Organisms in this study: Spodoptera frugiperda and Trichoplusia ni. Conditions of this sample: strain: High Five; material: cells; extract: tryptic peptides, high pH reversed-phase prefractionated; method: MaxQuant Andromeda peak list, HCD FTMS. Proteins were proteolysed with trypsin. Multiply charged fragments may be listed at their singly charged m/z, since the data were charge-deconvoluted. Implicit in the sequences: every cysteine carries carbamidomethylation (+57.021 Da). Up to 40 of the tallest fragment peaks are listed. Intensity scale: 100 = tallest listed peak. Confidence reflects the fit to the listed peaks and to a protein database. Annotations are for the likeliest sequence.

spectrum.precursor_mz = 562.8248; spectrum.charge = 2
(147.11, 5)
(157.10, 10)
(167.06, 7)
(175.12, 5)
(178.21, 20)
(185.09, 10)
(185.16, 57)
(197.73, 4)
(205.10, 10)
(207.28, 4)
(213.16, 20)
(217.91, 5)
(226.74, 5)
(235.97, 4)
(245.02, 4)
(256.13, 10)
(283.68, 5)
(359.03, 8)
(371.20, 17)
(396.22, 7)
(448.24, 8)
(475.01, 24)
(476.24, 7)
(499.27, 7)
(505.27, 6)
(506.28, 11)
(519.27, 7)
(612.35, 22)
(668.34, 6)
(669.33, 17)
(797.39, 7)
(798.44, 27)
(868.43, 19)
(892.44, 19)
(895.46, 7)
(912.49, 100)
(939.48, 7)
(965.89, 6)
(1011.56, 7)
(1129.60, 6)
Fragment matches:
* 147.11 = y1
* 371.20 = y3
* 612.35 = y5
* 798.44 = y7
* 912.49 = y8
* 1011.56 = y9
* 506.28 = y9(2+)
* 213.16 = b2
* 895.46 = y8-NH3
* 396.22 = b4-H2O
* 185.16 = a2
Sequence: IVNSVIQHSK
Reliability: firm, 99%
Mods: none; Elemental formula: C49H85N15O15; Theoretical neutral mass: 1123.6350 Da; Bond coverage: 6 of 9; From protein: FAST kinase domain-containing protein 5, mitochondrial (LOC113508329, A0A7E5X3X6); Protein positions: 281-290; Species: Trichoplusia ni; Neutral mass: 1123.635 Da; Residues the ladder does not order: S4-V5, I6-Q7, H8-S9